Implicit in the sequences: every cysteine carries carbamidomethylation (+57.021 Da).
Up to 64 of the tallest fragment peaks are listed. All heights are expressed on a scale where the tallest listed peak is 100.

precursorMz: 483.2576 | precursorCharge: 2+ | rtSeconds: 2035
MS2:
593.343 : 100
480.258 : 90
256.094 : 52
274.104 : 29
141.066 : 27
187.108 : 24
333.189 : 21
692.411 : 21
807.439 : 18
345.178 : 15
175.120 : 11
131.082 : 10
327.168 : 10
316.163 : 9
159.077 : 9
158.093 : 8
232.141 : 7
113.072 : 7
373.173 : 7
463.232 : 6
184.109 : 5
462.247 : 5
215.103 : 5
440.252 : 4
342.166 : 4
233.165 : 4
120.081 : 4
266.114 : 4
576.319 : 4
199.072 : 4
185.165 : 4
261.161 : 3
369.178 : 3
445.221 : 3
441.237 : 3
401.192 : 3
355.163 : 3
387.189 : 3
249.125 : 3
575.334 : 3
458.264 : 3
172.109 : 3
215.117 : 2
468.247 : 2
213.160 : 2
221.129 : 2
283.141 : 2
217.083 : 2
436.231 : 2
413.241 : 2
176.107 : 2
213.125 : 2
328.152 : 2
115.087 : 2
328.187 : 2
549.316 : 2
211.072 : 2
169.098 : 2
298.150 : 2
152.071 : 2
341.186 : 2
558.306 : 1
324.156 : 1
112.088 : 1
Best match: GTDVLFTGR
Match probability: 99%
Mods: none | Formula: C42H68N12O14 | Calculated monoisotopic mass: 964.4978 Da | Bond coverage: 7 of 8 | From protein: Putative hydrolase DDAH2 (DDAH2, O95865) | Stretches of unproven order: G1-T2
Labelled peaks:
  593.343 y5
  480.258 y4
  256.094 b3-H2O
  274.104 b3
  141.066 b2-H2O
  187.108 int DV-CO
  333.189 y3
  692.411 y6
  807.439 y7
  345.178 a4
  175.120 y1
  131.082 a2
  316.163 y3-NH3
  159.077 b2
  158.093 y1-NH3
  232.141 y2
  373.173 b4
  463.232 y4-NH3
  462.247 y4-H2O
  215.103 int DV
  233.165 int LF-CO
  120.081 immonium F
  576.319 y5-NH3
  199.072 int TD-H2O
  185.165 int VL-CO
  261.161 int LF
  355.163 b4-H2O
  249.125 int FT
  575.334 y5-H2O
  215.117 y2-NH3
  468.247 b5-H2O
  213.160 int VL
  221.129 int FT-CO
  217.083 int TD
  328.187 int DVL
  112.088 immonium R-NH3

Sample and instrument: Sample: Homo sapiens. The fragments were produced by HCD.